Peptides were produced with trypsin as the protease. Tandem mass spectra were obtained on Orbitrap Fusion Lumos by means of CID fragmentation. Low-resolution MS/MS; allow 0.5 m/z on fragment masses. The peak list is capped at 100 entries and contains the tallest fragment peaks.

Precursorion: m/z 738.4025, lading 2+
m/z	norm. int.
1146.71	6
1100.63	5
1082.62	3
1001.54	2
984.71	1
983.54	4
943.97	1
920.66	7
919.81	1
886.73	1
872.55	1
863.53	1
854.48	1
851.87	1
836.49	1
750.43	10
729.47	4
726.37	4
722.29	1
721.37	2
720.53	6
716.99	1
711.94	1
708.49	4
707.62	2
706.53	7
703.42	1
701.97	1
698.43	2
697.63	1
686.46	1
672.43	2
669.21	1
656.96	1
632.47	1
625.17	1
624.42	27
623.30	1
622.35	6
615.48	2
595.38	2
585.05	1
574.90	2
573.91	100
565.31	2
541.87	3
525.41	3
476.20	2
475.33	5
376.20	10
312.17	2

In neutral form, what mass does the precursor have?
First m/z − 1.00728, then × 2: 1474.790 Da.

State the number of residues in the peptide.
11 residues.

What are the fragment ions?
  376.20 y1
  475.33 y2
  622.35 y3
  750.43 y4
  920.66 y6
  525.41 y7++
  1146.71 y8
  573.91 y8++
  624.42 y9++
  726.37 b7
  1100.63 b10
  708.49 b7-H2O
  983.54 b9-H2O
  1082.62 b10-H2O
  729.47 parent-H2O++
  476.20 y2 iso1
  623.30 y3 iso1
  984.71 b9-H2O iso1

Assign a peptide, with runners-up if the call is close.
EVTPEGLQM(ox)VK(tmt)
Chance of being right: 99%
Lower-ranked matches: -

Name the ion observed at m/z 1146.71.
That's y8 at m/z 1146.71, in other words the last 8 residues (PEGLQMVK), charge 1+.

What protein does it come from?
Bifunctional phosphoribosylaminoimidazole carboxylase/phosphoribosylaminoimidazole succinocarboxamide synthetase (PAICS, P22234), residues 236 to 246.